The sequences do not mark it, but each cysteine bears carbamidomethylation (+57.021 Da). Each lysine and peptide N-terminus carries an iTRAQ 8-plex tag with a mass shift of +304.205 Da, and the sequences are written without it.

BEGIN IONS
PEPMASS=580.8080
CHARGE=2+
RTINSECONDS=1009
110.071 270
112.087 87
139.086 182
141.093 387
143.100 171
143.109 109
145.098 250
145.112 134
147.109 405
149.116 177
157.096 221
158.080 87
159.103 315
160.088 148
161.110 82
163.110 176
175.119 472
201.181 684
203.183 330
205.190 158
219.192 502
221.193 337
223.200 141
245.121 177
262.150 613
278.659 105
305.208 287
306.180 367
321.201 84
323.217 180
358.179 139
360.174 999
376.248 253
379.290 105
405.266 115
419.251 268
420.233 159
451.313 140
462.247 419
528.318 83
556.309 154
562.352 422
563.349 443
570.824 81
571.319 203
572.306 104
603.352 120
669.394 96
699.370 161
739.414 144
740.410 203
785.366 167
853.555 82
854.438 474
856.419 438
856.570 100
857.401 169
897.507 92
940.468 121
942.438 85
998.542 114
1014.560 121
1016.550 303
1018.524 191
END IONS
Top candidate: AHADVGMR (0.85)
Modifications: only the fixed ones; Explained intensity: 12%; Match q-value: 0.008; Order not fixed by the main ion series: H2-D4, V5-M7
Annotated peaks: imm(H) = 110.071; imm(R-NH3) = 112.087; y1 = 175.119; b1 = 376.248; y4 = 462.247; b4 = 699.370; y7 = 785.366

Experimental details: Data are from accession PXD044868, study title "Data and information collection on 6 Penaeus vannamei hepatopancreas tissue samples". In terms of species, the sample is from Penaeus vannamei. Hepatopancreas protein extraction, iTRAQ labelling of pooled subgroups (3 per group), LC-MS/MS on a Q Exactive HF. Conditions of this sample: material: hepatopancreas; treatment: white spot syndrome virus infection; time: 12 h post infection. Proteins were proteolysed with trypsin. Acquisition was done on Q Exactive HF.